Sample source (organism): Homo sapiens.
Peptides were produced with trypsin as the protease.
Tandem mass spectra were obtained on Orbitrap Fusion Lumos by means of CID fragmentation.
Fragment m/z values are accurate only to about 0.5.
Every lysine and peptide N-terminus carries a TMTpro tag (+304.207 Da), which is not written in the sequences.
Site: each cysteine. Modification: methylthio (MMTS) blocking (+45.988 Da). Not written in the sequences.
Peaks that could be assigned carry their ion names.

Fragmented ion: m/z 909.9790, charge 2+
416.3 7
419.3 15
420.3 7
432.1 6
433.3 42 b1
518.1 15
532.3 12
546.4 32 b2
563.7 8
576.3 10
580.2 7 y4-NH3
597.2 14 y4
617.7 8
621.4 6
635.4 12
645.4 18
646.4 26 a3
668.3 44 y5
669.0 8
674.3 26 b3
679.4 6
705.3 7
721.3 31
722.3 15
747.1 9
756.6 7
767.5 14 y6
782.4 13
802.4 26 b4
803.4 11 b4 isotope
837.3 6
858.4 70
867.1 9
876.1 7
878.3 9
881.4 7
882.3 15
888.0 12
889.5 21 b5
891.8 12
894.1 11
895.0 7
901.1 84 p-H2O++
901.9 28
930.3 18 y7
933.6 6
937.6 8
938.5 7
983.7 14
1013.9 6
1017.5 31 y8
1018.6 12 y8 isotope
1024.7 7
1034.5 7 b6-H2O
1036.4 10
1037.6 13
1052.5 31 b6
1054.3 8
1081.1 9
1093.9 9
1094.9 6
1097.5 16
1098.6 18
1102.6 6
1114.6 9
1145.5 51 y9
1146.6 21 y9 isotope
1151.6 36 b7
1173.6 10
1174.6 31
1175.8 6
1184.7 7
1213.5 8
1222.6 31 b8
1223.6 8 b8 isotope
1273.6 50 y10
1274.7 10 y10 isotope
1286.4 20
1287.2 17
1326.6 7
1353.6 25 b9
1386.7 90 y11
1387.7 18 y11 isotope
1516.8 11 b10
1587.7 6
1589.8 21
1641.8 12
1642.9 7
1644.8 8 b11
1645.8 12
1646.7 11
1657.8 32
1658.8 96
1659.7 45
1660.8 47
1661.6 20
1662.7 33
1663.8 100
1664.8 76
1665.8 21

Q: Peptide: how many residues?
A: Peptide length = 12 residues.

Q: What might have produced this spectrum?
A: QLQQSYVAMYQR
Reliability: 0.99
Runners-up: none close

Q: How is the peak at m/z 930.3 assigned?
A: The signal at m/z 930.3 corresponds to y7, namely the last 7 residues (YVAMYQR), charge 1+.

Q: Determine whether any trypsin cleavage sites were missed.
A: None.

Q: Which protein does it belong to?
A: Leucine zipper putative tumor suppressor 1 (LZTS1, Q9Y250), residues 545 to 556.

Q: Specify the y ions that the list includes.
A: y4, y5, y6, y7, y8, y9, y10 and y11.